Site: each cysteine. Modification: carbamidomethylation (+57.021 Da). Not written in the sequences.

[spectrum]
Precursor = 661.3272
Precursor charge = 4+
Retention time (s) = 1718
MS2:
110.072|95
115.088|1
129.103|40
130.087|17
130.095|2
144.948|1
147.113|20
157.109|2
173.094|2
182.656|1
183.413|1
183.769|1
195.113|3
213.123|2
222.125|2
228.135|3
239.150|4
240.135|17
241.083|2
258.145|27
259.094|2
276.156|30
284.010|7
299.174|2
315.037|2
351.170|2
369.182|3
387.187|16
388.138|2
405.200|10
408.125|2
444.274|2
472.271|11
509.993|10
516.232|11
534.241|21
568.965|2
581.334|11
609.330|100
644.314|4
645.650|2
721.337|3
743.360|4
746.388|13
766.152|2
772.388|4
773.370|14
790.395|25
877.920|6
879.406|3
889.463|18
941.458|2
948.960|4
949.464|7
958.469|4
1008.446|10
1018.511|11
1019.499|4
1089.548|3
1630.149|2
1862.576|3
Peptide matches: {"RALMHHPDRHSGASAEVQKEEEK": 0.99}
Precursor mass error: +0.7 ppm
Explained intensity: 82%
Bonds covered: 12 of 22
Source protein: DnaJ homolog subfamily C member 7 (DNAJC7, Q99615)
Precursor neutral mass: 2641.280 Da
Order not fixed by the main ion series: R1-M4, P7-D8, R9-S14, Q18-K19
Interpreted peaks:
imm. H	110.072
y1-H2O	129.103
y1-NH3	130.087
y1	147.113
internal VQ	228.135
internal EE-H2O	241.083
y2-H2O	258.145
internal EE	259.094
y2	276.156
y3-H2O	387.187
internal EEE	388.138
y3	405.200
a4	444.274
b4	472.271
y4-H2O	516.232
y4	534.241
a5	581.334
b5	609.330
b6	746.388
y6-H2O	772.388
y6-NH3	773.370
y6	790.395
y7	889.463
y17++	948.960
y17++ iso1	949.464
b8	958.469
y8	1018.511
y9	1089.548

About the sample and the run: The sample was prepared from Homo sapiens. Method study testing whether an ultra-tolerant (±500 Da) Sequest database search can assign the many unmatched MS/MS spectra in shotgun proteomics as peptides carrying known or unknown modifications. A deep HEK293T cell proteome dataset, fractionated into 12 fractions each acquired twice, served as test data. Recorded for this sample: strain: HEK293T; material: cells; method: Q Exactive, data-dependent MS/MS. Proteolysis: trypsin. Fragmentation used: HCD.